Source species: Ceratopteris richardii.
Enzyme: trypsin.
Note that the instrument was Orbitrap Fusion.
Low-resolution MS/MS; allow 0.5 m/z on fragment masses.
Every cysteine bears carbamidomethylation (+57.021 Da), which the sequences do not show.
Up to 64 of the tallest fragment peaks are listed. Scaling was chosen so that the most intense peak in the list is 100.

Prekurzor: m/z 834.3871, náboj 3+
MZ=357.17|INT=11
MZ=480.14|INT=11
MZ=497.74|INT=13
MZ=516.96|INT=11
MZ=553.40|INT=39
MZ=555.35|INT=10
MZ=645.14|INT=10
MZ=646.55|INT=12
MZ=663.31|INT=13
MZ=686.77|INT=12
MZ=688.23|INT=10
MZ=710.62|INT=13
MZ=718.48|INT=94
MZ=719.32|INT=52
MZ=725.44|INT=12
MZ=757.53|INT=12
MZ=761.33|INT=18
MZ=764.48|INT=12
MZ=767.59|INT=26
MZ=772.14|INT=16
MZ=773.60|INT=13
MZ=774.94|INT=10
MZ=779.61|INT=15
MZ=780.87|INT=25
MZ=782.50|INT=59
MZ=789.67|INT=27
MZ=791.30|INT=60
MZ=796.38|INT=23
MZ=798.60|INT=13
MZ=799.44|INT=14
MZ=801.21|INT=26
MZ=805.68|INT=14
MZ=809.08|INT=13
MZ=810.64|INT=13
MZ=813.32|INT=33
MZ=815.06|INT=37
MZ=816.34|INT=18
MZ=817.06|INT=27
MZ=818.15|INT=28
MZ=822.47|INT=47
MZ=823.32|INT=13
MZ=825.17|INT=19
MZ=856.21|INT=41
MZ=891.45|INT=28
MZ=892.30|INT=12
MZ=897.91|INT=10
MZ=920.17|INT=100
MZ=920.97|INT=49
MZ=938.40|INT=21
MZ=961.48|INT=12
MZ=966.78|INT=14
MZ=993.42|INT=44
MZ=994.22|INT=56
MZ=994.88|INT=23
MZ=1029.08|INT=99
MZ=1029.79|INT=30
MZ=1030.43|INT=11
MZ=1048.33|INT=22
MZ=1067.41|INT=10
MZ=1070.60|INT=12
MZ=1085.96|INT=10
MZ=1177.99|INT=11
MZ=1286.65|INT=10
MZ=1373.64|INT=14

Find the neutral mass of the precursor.
2500.139 Da; that is (m/z − 1.00728) times 3.

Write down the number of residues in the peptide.
It has 23 residues.

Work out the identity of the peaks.
553.40	y5
663.31	b6
686.77	b13(2+) or y19(3+)
718.48	y13(2+)
782.50	y14(2+)
791.30	b8
796.38	y22(3+)
810.64	b15(2+)
856.21	y15(2+)
891.45	y16(2+)
920.17	y17(2+)
938.40	b9
993.42	y18(2+)
1029.08	y19(2+)
1085.96	y20(2+)

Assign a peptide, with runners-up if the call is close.
  DSEIAM[Oxidation]GAFQPAHTM[Oxidation]VTEPPSPR 0.99

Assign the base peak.
m/z 920.17 is labelled y17(2+), which refers to the last 17 residues (GAFQPAHTMVTEPPSPR), charge 2+.

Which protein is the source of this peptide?
Phospholipase D (KP509_21G083200, A0A8T2SBY7), residues 688 to 710.

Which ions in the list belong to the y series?
y5, y13, y14, y15, y16, y17, y18, y19, y20 and y22.

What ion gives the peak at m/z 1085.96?
The peak at m/z 1085.96 is y20(2+): the last 20 residues (IAMGAFQPAHTMVTEPPSPR), charge 2+.